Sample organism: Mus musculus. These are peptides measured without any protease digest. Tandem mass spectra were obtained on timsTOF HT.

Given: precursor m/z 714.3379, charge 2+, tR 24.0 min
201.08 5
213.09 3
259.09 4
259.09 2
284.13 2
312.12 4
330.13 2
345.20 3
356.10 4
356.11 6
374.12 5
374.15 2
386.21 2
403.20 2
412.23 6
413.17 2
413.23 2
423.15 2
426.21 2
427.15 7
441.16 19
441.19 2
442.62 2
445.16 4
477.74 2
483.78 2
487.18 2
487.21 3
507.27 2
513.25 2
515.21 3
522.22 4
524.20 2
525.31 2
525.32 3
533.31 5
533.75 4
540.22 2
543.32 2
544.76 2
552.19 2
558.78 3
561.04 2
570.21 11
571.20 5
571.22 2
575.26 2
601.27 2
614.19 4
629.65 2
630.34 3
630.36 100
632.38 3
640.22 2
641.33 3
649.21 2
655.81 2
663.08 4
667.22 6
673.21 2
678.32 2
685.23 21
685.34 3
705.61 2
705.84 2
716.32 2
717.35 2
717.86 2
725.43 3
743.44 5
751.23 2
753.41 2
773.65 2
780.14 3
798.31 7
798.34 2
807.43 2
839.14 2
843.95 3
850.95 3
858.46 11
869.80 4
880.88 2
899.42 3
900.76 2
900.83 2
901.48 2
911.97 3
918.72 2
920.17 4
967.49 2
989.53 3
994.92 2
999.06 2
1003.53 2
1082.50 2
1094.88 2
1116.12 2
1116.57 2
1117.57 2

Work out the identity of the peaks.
{"533.31": "y5", "630.36": "y6 +P", "743.44": "y7 +L", "858.46": "y8 +D", "1116.57": "y10 +EE", "558.78": "y10++", "312.12": "b3 +[Gln->pyro-Glu]-QEA", "441.16": "b4 +E", "570.21": "b5 +E", "685.23": "b6 +D", "798.31": "b7 +L", "725.43": "y7-H2O", "423.15": "b4-H2O", "552.19": "b5-H2O", "667.22": "b6-H2O", "213.09": "a2", "284.13": "a3", "413.17": "a4", "330.13": "internal-EAE", "356.11": "internal-EED-H2O", "374.12": "internal-EED", "412.23": "internal-PSAR", "1117.57": "y10 isotope"}

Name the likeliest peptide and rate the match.
[Gln->pyro-Glu]-QEAEEDLPSARIS
Estimated probability: 0.99